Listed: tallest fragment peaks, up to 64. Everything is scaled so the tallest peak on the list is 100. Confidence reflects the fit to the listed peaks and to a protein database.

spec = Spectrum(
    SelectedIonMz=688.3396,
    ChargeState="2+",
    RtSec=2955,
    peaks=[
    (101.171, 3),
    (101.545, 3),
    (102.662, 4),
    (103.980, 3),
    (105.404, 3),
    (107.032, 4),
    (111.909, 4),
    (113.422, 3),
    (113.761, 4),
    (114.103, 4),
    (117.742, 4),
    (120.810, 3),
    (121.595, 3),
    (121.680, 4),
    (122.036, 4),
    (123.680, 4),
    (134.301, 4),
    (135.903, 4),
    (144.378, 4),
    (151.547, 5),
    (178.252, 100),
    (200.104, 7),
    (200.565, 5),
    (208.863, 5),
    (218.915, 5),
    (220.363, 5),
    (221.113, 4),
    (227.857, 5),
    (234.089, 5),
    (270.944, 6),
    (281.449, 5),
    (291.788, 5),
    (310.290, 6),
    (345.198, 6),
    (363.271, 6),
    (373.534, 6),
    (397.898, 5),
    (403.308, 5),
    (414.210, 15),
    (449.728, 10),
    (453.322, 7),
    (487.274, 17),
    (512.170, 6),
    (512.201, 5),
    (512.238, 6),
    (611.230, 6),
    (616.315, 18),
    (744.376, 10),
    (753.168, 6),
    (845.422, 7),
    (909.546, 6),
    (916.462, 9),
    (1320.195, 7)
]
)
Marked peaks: 345.198 b1 | 487.274 b3 | 616.315 b4 | 744.376 b5 | 845.422 b6 | 916.462 b7
Candidate: [TMT6plex]-DAAEQTAAQAGN
How sure: 99%
Runners-up: none close
PTMs: a TMT 6/10/11-plex tag on the N-terminus
Calculated mass: 1374.6578 Da
Share of listed intensity explained: 16%
Bonds covered: 6 of 11
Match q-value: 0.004
Source protein: Pyruvate:ferredoxin oxidoreductase (Dhaf_0054, B8FY18)
Organism: Desulfitobacterium hafniense
Precursor neutral mass: 1374.665 Da
Cleavage: one end was not made by the enzyme
Order not shown by the fragments: A8-N12

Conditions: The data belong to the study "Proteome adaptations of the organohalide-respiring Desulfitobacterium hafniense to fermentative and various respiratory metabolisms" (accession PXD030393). Source species: Desulfitobacterium hafniense DCB-2. The protease used was trypsin. Acquired on Orbitrap Fusion Lumos with HCD.